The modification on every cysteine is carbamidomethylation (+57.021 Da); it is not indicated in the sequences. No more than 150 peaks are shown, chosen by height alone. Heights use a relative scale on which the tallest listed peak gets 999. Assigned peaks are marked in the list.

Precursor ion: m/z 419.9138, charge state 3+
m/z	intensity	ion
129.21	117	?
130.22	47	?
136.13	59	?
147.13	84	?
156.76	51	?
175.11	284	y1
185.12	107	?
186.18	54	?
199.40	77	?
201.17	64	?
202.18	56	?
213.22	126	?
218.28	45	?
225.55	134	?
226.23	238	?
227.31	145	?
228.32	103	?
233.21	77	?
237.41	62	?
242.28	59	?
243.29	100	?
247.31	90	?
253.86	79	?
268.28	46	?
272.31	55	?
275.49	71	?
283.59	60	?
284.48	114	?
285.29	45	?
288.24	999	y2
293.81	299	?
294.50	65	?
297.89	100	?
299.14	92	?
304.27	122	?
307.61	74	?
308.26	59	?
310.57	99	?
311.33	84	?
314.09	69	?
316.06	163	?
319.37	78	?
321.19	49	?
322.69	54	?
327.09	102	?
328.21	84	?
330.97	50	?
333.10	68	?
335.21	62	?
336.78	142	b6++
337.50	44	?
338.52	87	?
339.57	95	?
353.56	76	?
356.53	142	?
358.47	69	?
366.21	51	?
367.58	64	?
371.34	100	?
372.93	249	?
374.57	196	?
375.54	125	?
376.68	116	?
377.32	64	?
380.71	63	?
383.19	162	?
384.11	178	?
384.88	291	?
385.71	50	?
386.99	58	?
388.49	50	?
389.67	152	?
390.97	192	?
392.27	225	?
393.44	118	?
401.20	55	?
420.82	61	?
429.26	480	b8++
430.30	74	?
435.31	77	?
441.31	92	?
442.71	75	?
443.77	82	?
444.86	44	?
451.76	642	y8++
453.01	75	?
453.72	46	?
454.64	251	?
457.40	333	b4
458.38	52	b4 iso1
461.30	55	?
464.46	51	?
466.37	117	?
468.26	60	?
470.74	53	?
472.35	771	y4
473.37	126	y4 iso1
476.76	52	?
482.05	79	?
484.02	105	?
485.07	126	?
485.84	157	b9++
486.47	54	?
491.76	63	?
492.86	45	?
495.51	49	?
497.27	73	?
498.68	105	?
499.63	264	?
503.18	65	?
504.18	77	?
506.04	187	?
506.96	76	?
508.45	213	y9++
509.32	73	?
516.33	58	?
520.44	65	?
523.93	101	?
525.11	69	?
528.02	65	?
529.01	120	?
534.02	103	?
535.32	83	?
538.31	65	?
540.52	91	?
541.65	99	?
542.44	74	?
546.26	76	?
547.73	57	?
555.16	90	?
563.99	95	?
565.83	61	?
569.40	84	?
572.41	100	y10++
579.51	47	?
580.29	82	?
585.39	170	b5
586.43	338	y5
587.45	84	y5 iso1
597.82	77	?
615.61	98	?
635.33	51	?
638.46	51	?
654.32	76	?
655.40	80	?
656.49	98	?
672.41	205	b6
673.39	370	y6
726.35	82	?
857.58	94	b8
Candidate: NKLTQSNAILR
Match confidence: firm
PTMs: none
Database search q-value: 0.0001
Neutral mass: 1256.720 Da

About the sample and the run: Origin (species): Sus scrofa domesticus. Sample conditions: strain: Pietrain; material: epididymal spermatozoa; health: mature fertile; fraction: gel band 14; extract: SDS extraction, SDS-PAGE in-gel tryptic digest. Cleaved with trypsin. Spectra from LTQ Orbitrap Velos, fragmentation method CID. Fragments were measured at unit resolution, so match them within 0.5 m/z.